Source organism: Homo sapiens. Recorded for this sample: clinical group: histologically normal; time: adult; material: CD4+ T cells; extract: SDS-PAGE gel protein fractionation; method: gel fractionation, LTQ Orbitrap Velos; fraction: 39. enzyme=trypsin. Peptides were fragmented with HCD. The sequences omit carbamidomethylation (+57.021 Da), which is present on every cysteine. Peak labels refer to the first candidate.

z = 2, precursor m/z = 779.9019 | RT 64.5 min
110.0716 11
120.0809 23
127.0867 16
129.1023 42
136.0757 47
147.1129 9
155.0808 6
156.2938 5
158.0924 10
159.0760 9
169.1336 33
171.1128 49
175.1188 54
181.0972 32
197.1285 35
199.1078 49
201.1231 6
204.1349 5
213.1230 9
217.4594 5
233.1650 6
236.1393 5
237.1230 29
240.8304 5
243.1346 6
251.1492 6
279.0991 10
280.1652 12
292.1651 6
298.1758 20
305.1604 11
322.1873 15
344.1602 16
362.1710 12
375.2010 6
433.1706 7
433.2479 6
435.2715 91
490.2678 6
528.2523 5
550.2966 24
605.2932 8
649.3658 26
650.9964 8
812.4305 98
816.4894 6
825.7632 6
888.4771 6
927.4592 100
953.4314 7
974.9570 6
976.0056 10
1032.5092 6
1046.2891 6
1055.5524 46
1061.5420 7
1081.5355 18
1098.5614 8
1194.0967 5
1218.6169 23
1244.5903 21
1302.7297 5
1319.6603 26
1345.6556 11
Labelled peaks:
175.12 → y1
322.19 → y2
435.27 → y3
550.30 → y4
649.37 → y5
812.43 → y6
927.46 → y7
1055.55 → y8
1218.62 → y9
1319.66 → y10
158.09 → y1-NH3
305.16 → y2-NH3
171.11 → internal-PT-CO
181.10 → internal-PT-H2O
199.11 → internal-PT
279.10 → internal-DY
292.17 → internal-YK
344.16 → internal-PTY-H2O
362.17 → internal-PTY
490.27 → internal-PTYK
605.29 → internal-PTYKD
120.08 → F immonium
136.08 → Y immonium
Matches:
1) [Carbamyl]-VPTYKDYVDLFR (98%)
Modifications: carbamylation on the N-terminus
Theoretical neutral mass: 1557.7827 Da
Protein match: DNA-dependent protein kinase catalytic subunit (PRKDC, P78527)
Taxon: Homo sapiens
Residues the ladder does not order: V1-P2